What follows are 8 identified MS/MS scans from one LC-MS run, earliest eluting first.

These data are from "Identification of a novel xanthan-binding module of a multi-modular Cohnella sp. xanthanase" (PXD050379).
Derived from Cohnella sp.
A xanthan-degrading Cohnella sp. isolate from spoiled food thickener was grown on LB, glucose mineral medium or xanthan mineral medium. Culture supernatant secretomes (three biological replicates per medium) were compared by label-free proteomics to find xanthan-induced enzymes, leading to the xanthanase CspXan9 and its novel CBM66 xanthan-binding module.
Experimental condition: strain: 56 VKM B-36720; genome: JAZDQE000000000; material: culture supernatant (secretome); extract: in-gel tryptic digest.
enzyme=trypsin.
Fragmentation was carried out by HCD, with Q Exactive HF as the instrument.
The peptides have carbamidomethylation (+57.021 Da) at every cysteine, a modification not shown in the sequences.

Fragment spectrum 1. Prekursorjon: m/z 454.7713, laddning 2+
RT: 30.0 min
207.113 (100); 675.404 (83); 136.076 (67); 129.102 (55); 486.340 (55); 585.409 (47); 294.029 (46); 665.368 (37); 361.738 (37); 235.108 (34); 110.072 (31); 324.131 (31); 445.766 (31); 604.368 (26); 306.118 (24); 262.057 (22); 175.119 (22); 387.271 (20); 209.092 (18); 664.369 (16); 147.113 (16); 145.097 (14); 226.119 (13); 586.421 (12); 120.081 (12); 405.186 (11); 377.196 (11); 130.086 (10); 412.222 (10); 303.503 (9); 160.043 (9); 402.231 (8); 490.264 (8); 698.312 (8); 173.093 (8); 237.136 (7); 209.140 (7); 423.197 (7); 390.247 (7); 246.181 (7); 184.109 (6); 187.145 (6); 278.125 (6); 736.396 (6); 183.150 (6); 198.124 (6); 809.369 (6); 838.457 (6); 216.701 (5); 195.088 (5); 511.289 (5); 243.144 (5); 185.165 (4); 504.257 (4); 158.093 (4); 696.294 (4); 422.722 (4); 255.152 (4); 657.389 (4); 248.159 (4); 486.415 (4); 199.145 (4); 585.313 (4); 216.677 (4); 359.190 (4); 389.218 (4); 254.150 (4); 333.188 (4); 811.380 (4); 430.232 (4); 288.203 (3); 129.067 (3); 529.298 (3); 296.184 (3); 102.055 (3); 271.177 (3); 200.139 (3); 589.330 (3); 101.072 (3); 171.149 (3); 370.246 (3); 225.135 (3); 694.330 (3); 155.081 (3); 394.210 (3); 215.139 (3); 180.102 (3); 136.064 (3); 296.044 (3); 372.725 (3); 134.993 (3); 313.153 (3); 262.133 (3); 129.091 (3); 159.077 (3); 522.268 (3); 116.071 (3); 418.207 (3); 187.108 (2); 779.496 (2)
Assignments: 102.055 (a1), 110.072 (Imm-H), 158.093 (y1-17), 159.077 (a2), 175.119 (y1), 271.177 (y2-17), 288.203 (y2), 306.118 (b3-18), 324.131 (b3), 361.738 (y6^2), 370.246 (y3-17), 387.271 (y3), 390.247 (y7^2), 405.186 (b4-18), 423.197 (b4), 445.766 (parent-18^2), 486.340 (y4), 504.257 (b5-18), 522.268 (b5), 585.409 (y5), 779.496 (y7)
Interpretation: EGHVVVIR [near certain, 99%]
Elemental formula: C40H69N13O11
Share of listed intensity explained: 29%
Bonds covered: 7 of 7
Stretches of unproven order: none

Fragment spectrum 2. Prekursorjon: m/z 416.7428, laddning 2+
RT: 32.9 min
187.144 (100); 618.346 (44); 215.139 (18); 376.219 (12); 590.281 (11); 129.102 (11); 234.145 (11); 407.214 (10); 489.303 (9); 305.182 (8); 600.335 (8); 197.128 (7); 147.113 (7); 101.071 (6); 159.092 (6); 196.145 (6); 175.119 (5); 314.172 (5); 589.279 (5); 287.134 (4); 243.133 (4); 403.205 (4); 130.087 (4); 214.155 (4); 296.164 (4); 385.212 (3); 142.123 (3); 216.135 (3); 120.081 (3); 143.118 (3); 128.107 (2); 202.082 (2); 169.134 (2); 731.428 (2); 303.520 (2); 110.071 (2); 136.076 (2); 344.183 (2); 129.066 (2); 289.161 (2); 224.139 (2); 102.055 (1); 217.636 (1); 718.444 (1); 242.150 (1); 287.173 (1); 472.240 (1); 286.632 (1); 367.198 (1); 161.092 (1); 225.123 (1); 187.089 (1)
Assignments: 102.055 (Imm-E), 129.102 (y1-18), 130.087 (y1-17), 147.113 (y1), 187.144 (a2), 197.128 (b2-18), 215.139 (b2), 216.135 (y2-18), 225.123 (int(IE-18)), 234.145 (y2), 243.133 (int(IE)), 287.173 (y3-18), 305.182 (y3), 314.172 (int(EIA)), 344.183 (b3), 376.219 (y4), 385.212 (int(EIAA)), 489.303 (y5), 600.335 (y6-18), 618.346 (y6), 731.428 (y7)
Interpretation: TIEIAASK [near certain, 99%]
Elemental formula: C36H65N9O13
Share of listed intensity explained: 73%
Bonds covered: 7 of 7
Stretches of unproven order: none

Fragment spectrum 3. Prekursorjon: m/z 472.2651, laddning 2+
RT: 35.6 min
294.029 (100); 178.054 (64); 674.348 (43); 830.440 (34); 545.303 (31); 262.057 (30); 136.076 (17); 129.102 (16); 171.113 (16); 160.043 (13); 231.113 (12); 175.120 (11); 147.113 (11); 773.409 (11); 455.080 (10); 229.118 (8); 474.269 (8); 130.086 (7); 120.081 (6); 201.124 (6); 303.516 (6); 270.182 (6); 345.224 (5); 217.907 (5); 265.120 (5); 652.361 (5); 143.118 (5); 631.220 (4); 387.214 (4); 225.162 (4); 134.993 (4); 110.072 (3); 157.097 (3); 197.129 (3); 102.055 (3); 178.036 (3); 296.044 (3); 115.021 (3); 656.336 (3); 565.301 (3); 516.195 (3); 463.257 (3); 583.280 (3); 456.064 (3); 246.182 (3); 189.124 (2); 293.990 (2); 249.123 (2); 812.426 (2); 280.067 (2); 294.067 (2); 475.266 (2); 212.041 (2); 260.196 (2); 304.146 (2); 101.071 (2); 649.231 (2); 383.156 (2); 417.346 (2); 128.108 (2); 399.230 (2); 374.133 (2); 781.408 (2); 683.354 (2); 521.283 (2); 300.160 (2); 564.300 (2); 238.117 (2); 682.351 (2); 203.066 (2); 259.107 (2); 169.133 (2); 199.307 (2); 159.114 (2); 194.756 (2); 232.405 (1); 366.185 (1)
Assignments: 102.055 (Imm-E), 143.118 (a2), 171.113 (b2), 175.120 (y1), 270.182 (b3), 345.224 (y3), 387.214 (y7^2), 399.230 (b4), 463.257 (parent-18^2), 474.269 (y4), 545.303 (y5), 656.336 (y6-18), 674.348 (y6), 773.409 (y7), 812.426 (y8-18), 830.440 (y8)
Interpretation: LGVEAEAVR [near certain, 99%]
Elemental formula: C40H70N12O14
Share of listed intensity explained: 31%
Bonds covered: 7 of 8
Stretches of unproven order: A7-V8

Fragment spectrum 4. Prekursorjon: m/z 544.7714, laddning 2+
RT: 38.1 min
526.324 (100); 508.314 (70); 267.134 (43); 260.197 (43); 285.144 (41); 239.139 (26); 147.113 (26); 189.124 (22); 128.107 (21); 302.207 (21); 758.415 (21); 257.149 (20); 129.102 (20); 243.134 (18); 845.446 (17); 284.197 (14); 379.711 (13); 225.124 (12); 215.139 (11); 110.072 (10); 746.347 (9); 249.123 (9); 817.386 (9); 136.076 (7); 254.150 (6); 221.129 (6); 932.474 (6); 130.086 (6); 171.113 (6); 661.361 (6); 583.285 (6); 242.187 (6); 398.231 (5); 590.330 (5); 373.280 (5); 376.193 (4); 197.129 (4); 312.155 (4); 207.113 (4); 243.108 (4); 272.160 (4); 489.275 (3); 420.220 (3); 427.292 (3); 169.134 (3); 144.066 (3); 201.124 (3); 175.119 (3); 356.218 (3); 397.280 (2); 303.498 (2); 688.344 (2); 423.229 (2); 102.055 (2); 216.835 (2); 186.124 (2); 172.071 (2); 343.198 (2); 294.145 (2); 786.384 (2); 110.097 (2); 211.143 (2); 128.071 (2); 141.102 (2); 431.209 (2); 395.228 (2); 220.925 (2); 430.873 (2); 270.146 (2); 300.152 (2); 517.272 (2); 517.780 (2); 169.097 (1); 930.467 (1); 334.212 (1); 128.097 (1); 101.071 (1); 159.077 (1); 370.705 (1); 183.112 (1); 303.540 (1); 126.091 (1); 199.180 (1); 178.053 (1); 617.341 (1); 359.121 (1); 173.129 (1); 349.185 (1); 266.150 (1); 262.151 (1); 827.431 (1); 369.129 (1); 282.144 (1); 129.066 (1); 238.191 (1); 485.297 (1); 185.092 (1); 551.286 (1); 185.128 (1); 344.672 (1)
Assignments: 136.076 (Imm-Y), 159.077 (b2), 175.119 (y1), 254.150 (b3-18), 262.151 (y2), 272.160 (b3), 343.198 (b4), 349.185 (y3), 420.220 (y4), 583.285 (y5), 746.347 (y6), 817.386 (y7), 930.467 (y8)
Interpretation: ASLAYYASSR [very likely, 90%]
Elemental formula: C48H73N13O16
Share of listed intensity explained: 7%
Bonds covered: 8 of 9
Stretches of unproven order: A1-S2

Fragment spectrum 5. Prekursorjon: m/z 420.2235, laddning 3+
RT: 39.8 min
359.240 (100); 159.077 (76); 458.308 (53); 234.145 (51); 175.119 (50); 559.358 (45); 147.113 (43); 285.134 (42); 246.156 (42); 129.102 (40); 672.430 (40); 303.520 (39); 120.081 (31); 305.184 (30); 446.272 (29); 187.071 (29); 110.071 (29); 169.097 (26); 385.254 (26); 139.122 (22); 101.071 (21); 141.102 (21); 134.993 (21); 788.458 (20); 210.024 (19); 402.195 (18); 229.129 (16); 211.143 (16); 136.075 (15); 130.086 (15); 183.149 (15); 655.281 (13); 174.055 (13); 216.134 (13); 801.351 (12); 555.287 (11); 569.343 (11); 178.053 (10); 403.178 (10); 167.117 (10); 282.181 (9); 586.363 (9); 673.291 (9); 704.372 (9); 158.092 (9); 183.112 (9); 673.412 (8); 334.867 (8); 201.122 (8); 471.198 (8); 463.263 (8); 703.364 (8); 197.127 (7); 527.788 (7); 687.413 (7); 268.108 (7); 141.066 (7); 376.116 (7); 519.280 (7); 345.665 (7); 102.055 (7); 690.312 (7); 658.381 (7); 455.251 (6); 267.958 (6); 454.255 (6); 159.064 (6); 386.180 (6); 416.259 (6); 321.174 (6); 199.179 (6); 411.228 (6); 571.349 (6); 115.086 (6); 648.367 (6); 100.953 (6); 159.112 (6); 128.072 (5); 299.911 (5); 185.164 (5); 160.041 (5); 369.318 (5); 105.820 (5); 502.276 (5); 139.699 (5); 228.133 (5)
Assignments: 101.071 (Imm-Q), 110.071 (Imm-H), 120.081 (Imm-F), 158.092 (y1-17), 159.077 (a2), 175.119 (y1), 187.071 (b2), 229.129 (y2-17), 246.156 (y2), 359.240 (y3), 386.180 (int(FHT)), 454.255 (y8-18^2), 458.308 (y4), 463.263 (y8^2), 471.198 (b4), 527.788 (y9-18^2), 569.343 (y5-17), 586.363 (y5), 655.281 (b6-18), 673.291 (b6), 687.413 (y6), 788.458 (y7), 801.351 (b7)
Interpretation: DAFHTTQVLAR [near certain, 99%]
Elemental formula: C55H87N17O17
Share of listed intensity explained: 39%
Bonds covered: 9 of 10
Stretches of unproven order: D1-A2

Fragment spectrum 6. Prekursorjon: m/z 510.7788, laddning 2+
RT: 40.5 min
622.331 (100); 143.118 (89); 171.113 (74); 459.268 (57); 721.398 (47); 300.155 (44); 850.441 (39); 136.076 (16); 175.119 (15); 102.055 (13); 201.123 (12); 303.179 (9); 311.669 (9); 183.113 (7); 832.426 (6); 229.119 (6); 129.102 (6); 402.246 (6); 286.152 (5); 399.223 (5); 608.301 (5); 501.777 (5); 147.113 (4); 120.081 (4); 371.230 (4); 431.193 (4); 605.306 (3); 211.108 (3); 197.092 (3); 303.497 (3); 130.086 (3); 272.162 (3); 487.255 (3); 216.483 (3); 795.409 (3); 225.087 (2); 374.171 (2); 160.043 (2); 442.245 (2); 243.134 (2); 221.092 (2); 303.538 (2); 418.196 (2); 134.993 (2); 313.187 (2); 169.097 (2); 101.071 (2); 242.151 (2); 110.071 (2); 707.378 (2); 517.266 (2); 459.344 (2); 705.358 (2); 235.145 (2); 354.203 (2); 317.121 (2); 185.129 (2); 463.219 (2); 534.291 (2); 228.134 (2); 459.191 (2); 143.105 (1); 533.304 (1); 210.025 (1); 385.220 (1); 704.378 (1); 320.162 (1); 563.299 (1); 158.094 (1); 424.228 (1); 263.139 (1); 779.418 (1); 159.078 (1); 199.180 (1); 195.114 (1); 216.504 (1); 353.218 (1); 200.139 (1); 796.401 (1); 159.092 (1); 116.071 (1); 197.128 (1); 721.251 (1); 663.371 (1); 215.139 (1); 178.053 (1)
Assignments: 101.071 (Imm-Q), 102.055 (Imm-E), 136.076 (Imm-Y), 143.118 (a2), 158.094 (y1-17), 171.113 (b2), 175.119 (y1), 200.139 (int(VQ-28)), 201.123 (int(EV-28)), 211.108 (int(EV-18)), 215.139 (int(LE-28)), 221.092 (int(YG)), 228.134 (int(VQ)), 229.119 (int(EV)), 235.145 (int(VY-28)), 243.134 (int(LE)), 263.139 (int(VY)), 272.162 (a3), 286.152 (y2-17), 300.155 (b3), 303.179 (y2), 311.669 (y5^2), 320.162 (int(VYG)), 371.230 (a4), 385.220 (y3-17), 399.223 (b4), 402.246 (y3), 442.245 (y4-17), 459.268 (y4), 501.777 (parent-18^2), 605.306 (y5-17), 622.331 (y5), 704.378 (y6-17), 721.398 (y6), 832.426 (y7-18), 850.441 (y7)
Interpretation: GLEVYGVQR [near certain, 99%]
Elemental formula: C45H73N13O14
Share of listed intensity explained: 85%
Bonds covered: 7 of 8
Stretches of unproven order: G1-L2

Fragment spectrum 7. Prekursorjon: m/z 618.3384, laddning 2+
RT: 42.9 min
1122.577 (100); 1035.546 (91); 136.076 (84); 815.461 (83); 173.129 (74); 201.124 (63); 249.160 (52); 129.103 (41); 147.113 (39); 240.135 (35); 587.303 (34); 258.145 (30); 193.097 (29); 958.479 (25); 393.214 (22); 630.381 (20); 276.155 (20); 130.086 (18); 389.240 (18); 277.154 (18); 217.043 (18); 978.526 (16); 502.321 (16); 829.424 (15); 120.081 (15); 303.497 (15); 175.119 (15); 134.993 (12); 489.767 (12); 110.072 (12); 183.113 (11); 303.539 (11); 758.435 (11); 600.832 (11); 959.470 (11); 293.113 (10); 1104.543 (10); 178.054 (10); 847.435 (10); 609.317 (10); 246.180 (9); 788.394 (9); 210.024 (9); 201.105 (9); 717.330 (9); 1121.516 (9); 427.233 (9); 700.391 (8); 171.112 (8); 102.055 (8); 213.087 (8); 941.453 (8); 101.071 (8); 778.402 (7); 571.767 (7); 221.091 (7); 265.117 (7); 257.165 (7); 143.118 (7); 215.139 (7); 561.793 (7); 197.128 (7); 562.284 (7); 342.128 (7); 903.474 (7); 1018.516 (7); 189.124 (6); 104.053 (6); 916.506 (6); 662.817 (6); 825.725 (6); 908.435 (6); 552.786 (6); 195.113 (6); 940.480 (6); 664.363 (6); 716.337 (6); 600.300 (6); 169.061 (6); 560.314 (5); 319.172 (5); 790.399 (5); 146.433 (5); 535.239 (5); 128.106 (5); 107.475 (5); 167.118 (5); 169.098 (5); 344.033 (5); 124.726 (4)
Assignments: 101.071 (Imm-Q), 102.055 (Imm-E), 129.103 (y1-18), 130.086 (y1-17), 136.076 (Imm-Y), 147.113 (y1), 173.129 (a2), 183.113 (b2-18), 193.097 (int(GY-28)), 201.124 (b2), 221.091 (int(GY)), 240.135 (b3-18), 258.145 (b3), 276.155 (y2), 389.240 (y3), 427.233 (int(GQQL)), 489.767 (y8^2), 502.321 (y4), 552.786 (y10-18^2), 561.793 (y10^2), 630.381 (y5), 716.337 (b7-18), 758.435 (y6), 815.461 (y7), 829.424 (b8-18), 847.435 (b8), 978.526 (y8), 1018.516 (y9-17), 1035.546 (y9), 1122.577 (y10)
Interpretation: ISGYGQQLLEK [near certain, 99%]
Elemental formula: C55H90N14O18
Share of listed intensity explained: 60%
Bonds covered: 10 of 10
Stretches of unproven order: none

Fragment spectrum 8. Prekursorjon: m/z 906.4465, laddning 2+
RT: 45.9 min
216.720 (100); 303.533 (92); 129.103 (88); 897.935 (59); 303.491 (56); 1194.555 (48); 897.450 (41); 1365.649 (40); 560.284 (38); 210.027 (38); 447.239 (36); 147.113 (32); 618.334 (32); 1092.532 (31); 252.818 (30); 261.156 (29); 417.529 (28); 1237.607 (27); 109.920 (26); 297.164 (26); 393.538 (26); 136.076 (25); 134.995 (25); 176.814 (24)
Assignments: 129.103 (y1-18), 147.113 (y1), 261.156 (y2), 447.239 (y3), 618.334 (b5), 897.450 (parent-18^2), 897.935 (parent-17^2), 1194.555 (y9), 1237.607 (b10), 1365.649 (b11)
Interpretation: KFENVFTQNEQWNK [very likely, 90%]
Elemental formula: C82H118N22O25
Share of listed intensity explained: 43%
Bonds covered: 5 of 13
Stretches of unproven order: K1-V5, F6-E10